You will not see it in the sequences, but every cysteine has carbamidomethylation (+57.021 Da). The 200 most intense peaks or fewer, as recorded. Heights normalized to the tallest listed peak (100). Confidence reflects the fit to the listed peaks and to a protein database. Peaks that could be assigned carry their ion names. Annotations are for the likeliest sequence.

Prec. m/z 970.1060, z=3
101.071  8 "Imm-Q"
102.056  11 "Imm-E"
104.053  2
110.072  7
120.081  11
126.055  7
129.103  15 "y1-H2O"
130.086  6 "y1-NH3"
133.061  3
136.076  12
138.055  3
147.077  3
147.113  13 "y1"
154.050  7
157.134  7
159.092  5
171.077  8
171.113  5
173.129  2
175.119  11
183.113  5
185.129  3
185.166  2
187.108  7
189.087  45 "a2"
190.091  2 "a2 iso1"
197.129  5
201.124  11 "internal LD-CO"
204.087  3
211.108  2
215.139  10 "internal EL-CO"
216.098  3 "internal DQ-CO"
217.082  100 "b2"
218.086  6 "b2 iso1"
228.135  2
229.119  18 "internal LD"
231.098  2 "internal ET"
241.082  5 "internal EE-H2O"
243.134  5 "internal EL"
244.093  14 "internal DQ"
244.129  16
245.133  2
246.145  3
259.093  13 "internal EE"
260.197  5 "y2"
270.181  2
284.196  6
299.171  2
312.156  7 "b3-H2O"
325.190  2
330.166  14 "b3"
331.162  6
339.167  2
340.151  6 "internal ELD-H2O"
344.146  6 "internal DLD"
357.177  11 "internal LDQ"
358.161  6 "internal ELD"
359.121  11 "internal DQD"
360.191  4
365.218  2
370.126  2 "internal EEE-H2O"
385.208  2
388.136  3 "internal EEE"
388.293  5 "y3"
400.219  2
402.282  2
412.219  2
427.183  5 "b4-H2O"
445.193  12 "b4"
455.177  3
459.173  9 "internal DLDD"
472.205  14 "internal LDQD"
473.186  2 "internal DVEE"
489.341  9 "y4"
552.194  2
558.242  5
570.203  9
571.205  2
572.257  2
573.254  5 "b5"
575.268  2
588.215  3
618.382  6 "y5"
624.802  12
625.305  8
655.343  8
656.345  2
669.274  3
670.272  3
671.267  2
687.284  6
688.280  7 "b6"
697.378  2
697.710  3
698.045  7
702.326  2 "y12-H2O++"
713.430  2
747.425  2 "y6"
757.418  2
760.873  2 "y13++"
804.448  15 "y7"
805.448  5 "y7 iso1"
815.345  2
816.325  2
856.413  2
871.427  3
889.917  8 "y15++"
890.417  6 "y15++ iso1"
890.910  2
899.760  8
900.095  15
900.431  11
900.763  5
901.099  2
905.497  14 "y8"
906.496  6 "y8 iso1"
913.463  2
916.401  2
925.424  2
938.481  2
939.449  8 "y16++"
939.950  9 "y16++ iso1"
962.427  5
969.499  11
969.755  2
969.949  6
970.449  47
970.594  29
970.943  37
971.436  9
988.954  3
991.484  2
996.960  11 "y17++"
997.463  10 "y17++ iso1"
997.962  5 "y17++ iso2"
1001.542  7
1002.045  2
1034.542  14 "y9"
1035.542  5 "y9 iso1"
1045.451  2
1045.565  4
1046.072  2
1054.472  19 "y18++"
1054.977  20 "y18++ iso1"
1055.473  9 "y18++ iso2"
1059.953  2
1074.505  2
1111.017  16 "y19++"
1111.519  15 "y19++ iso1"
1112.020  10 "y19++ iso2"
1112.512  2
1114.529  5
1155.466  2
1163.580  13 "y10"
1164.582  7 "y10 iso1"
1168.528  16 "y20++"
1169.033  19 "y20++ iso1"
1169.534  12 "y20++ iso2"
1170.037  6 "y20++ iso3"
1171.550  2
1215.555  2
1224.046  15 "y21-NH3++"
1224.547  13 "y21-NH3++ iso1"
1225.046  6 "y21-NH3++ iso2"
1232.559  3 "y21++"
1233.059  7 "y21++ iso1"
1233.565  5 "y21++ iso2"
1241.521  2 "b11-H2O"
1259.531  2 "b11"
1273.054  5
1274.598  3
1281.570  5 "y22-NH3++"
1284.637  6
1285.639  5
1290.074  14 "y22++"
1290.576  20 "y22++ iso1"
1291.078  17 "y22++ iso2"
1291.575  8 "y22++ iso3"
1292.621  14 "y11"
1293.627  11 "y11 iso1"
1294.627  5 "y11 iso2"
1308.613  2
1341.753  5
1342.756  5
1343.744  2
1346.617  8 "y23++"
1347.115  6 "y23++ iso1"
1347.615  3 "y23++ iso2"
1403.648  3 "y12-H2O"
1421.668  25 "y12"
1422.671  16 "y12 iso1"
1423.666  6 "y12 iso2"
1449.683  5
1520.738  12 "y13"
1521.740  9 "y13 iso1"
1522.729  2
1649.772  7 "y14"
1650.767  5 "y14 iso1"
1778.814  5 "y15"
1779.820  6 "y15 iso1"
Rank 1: SELDQDLDDVEEVEEEETGEETKLK - 0.99
Modified residues: none
Calculated mass: 2907.2880 Da
Matched intensity: 64%
Bond coverage: 23 of 24

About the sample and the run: Sample source (organism): Homo sapiens. The sample: material: bladder tissue; method: LC-MS/MS, Q Exactive HF. Spectra were acquired by HCD fragmentation.